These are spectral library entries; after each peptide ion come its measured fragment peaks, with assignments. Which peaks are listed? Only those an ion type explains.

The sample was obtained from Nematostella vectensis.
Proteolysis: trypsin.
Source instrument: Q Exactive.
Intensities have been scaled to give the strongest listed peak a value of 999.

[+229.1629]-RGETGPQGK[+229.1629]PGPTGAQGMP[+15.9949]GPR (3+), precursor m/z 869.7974
112.0866=108 = immonium R-NH3
175.1181=187 = y1
230.1692=967 = cleaved tag
255.1438=123 = y2-NH3
386.2697=179 = b1
425.2123=397 = y4-NH3
442.2387=214 = y4
572.3317=122 = b3
630.3004=102 = y6
758.3582=68 = y7
863.7916=202 = prec-H2O 3+
886.4166=127 = y9
955.5079=65 = b7
984.5342=65 = a8
1012.5309=104 = b8
1084.5166=65 = y11
1141.5348=119 = y12
1238.5885=999 = y13
1341.7937=634 = a9
1352.7623=194 = b9-NH3
1369.7886=955 = b9
1523.8633=161 = b11
1595.8469=64 = y14
1652.8647=132 = y15
1850.0243=60 = b15
2035.0969=265 = b17
2138.1467=128 = a18
2166.1387=168 = b18
2222.1096=127 = y21
Probability correct: 0.95

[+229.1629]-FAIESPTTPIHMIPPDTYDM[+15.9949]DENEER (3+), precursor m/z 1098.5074
110.0712=999 = immonium H
120.0806=28 = immonium F
136.0752=45 = immonium Y
175.1183=86 = y1
230.1692=230 = cleaved tag
241.1115=27 = HM-CO internal
269.1052=91 = HM internal
304.1599=35 = y2
348.2008=53 = PIH internal
349.2412=25 = a1
377.2372=46 = b1
382.1900=31 = IHM internal
448.2749=57 = b2
479.2408=41 = PIHM internal
547.2458=46 = y4
561.3572=67 = b3
676.2861=98 = y5
690.4003=105 = b4
777.4319=185 = b5
874.3464=62 = y7-CH4SO
938.3464=36 = y7
975.5295=44 = b7
1058.5667=183 = b8-H2O
1076.5785=172 = b8
1155.6219=64 = b9-H2O
1253.4796=38 = y10-CH4SO
1286.7125=223 = b10
1368.5042=35 = y11-CH4SO
1395.7809=104 = a11
1423.7716=381 = b11
1526.8179=32 = a12
1554.8109=101 = b12
1562.6189=261 = y13-CH4SO
1626.6174=86 = y13
Probability correct: 0.99

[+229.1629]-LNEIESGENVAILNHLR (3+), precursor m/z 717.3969
102.0552=439 = immonium E
110.0712=148 = immonium H
145.0603=88 = SG internal
175.1184=284 = y1
186.1231=129 = NV-CO internal
187.0707=235 = GE internal
214.1180=76 = NV internal
226.0815=89 = NE-H2O internal
230.1696=226 = cleaved tag
244.0922=113 = NE internal
251.1490=46 = HL internal
252.1082=63 = NH internal
256.0919=67 = ESG-H2O internal
274.1022=155 = ESG internal
285.1550=48 = NVA internal
288.2020=108 = y2
301.1130=80 = GEN internal
343.2531=98 = b1
365.1921=78 = LNH internal
388.1454=73 = SGEN internal
408.2345=54 = y3-NH3
425.2604=117 = y3
457.2955=119 = b2
522.2767=77 = y4-NH3
539.3031=328 = y4
558.3434=111 = a3
586.3379=878 = b3
635.3600=82 = y5-NH3
652.3864=618 = y5
671.4258=81 = a4
699.4214=593 = b4
748.4412=52 = y6-NH3
765.4700=532 = y6
800.4693=79 = a5
819.4814=82 = y7-NH3
828.4634=699 = b5
836.5068=999 = y7
897.4856=110 = b6-H2O
915.4950=246 = b6
935.5753=158 = y8
954.5071=119 = b7-H2O
972.5163=262 = b7
1049.6183=159 = y9
1073.5623=69 = a8
1101.5592=307 = b8
1198.5790=46 = b9-NH3
1215.6021=292 = b9
1314.6693=125 = b10
Probability correct: 0.99